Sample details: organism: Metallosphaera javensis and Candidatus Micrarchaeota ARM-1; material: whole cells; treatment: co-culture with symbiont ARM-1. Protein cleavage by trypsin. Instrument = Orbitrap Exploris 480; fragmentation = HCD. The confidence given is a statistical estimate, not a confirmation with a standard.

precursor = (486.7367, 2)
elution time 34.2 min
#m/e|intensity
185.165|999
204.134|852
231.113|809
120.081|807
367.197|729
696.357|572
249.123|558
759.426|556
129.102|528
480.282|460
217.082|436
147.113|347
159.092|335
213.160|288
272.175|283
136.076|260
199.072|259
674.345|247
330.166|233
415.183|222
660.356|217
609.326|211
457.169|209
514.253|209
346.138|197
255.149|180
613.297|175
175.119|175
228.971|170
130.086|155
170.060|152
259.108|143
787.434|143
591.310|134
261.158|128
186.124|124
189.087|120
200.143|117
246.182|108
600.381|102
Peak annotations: 147.113 (y1), 204.134 (y2), 367.197 (y3), 480.282 (y4), 609.326 (y5), 696.357 (y6), 129.102 (y1-H2O), 130.086 (y1-NH3), 186.124 (y2-H2O), 591.310 (y5-H2O), 259.108 (b2-H2O), 346.138 (b3-H2O), 249.123 (a2), 189.087 (internal SE-CO), 199.072 (internal SE-H2O), 217.082 (internal SE), 330.166 (internal SEL), 120.081 (immonium F), 136.076 (immonium Y)
Top candidate: EFSELYGK (99%)
Modifications: none; Error: -1.2 ppm; Share of listed intensity explained: 55%; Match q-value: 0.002; Observed mass: 971.459 Da; Order not shown by the fragments: E1-F2